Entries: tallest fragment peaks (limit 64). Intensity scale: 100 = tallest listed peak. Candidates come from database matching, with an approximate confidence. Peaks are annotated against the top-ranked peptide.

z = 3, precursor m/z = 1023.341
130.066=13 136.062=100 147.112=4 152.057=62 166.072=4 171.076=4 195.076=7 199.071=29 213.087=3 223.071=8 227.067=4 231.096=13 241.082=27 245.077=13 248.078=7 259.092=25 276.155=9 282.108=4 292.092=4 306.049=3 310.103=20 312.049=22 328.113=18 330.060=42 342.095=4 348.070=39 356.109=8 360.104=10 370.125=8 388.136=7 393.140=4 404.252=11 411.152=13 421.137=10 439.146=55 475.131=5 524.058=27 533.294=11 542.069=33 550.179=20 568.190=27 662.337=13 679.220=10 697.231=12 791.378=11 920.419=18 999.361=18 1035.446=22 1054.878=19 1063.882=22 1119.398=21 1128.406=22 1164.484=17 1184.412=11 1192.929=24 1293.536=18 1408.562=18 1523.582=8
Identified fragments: 147.112 y1; 276.155 y2; 404.252 y3; 533.294 y4; 662.337 y5; 791.378 y6; 920.419 y7; 1035.446 y8; 1164.484 y9; 1293.536 y10; 1408.562 y11; 1523.582 y12; 999.361 y16++; 1063.882 y17++; 1128.406 y18++; 1192.929 y19++; 259.092 b2; 130.066 y2-NH3++; 1054.878 y17-H2O++; 1119.398 y18-H2O++; 1184.412 y19-NH3++; 241.082 b2-H2O; 328.113 b3-H3PO4; 231.096 a2; 342.095 internal EDD-H2O; 360.104 internal EDD; 370.125 internal EEE-H2O; 388.136 internal EEE; 475.131 internal DDED
Peptide call: EES(ph)EEEEEDDEDDDEEDEEEEKEK
P(correct): 98%
Monoisotopic mass: 3066.9994 Da | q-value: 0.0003 | Source protein: Protein DEK (Dek, Q7TNV0) | Location: 31-54 | Taxon: Mus musculus | Observed mass: 3067.001 Da | Residues whose order the peaks leave open: S3-E5, D9-D12

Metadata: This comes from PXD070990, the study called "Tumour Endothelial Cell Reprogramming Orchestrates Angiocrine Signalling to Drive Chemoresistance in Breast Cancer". The biological material was derived from Mus musculus. The study asks how doxorubicin-induced reprogramming of tumour endothelial cells alters angiocrine signalling and promotes chemoresistance in the MMTV-PyMT mouse breast cancer model. For phosphoproteomics, MMTV-PyMT tumour-derived cancer cells were primed with conditioned media from tumour endothelial cells treated with vehicle or doxorubicin, then treated with vehicle (PBS) or doxorubicin for 45 minutes or 2 days. The sample: strain: MMTV-PyMT tumour-derived cancer cells; material: cultured tumour epithelial cells; time: 2 days; extract: phosphopeptides (TiO2 enrichment). The protein sample was treated with trypsin for digestion. Acquisition instrument: Q Exactive.